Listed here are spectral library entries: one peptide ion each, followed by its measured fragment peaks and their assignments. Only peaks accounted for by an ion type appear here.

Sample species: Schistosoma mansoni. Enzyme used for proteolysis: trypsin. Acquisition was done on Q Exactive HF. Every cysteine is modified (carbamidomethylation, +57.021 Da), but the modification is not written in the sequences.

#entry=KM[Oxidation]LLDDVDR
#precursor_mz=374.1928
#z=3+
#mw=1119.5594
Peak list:
84.081:36 "immonium K-NH3"
86.097:100 "immonium L/I"
88.040:18 "immonium D"
175.119:45 "y1"
212.139:7 "b2-CH4SO"
273.119:6 "y2-NH3"
290.145:34 "y2"
325.223:7 "b3-CH4SO"
389.218:42 "b3"
504.240:24 "y4"
601.255:7 "y5-H2O"
619.267:17 "y5"
Confidence: near certain